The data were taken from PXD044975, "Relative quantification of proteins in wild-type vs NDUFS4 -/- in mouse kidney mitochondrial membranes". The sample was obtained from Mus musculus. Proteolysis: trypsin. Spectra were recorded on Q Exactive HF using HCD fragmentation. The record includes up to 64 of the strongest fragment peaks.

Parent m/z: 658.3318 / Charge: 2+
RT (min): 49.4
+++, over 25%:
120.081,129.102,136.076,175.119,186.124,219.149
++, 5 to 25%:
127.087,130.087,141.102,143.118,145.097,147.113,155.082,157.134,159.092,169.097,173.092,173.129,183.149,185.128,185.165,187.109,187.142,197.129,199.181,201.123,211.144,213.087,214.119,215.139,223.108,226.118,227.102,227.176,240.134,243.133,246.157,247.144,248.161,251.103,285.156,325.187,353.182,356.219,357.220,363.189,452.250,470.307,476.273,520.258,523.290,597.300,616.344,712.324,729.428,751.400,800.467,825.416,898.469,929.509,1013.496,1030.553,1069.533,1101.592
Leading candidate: FVGNFFQIDTK
Certainty: fairly confident
Modified residues: none; Chemical formula: C63H90N14O17; Theoretical neutral mass: 1314.6608 Da; Precursor mass error: -9.0 ppm; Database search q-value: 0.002; Taxon: Mus musculus; Observed mass: 1314.649 Da; Order not shown by the fragments: F1-V2, G3-N4, F6-Q7
Labelled peaks: imm(F) (120.08); y1-H2O (129.10); y1-NH3 (130.09); y1 (147.11); a2 (219.15); b2 (247.14); y2 (248.16); y3 (363.19); y4 (476.27); y6 (751.40); y7 (898.47); y9 (1069.53)